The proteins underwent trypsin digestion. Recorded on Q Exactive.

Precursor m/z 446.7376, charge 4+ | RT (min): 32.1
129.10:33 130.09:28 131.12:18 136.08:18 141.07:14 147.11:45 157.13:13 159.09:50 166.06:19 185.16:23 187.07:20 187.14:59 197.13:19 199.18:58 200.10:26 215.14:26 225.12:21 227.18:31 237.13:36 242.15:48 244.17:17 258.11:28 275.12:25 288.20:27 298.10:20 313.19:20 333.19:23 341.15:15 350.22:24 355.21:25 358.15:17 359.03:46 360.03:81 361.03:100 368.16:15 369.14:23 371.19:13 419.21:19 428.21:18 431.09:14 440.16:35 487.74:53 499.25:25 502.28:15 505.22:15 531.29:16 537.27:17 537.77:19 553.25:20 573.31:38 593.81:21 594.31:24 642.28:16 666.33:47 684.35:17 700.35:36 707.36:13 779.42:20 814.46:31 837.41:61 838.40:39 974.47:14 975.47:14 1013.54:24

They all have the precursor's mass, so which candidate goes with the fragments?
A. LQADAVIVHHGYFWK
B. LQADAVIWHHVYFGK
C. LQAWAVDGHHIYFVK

Which one? A, LQADAVIVHHGYFWK. Matches among the b and y ions: 12 for A, 7 for B and 4 for C.

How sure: almost certain, 99%
Labelled peaks: {"147.11": "y1", "700.35": "y5", "837.41": "y6", "419.21": "y6^2+", "974.47": "y7", "487.74": "y7^2+", "537.27": "y8^2+", "593.81": "y9^2+", "242.15": "b2", "313.19": "b3", "428.21": "b4", "499.25": "b5", "129.10": "y1-18", "130.09": "y1-17", "225.12": "b2-17", "258.11": "internal ADA", "350.22": "internal IVH", "358.15": "internal HGY", "505.22": "internal HGYF", "136.08": "immonium Y", "159.09": "immonium W", "537.77": "y8^2+ M+1", "594.31": "y9^2+ M+1", "975.47": "y7 M+1"}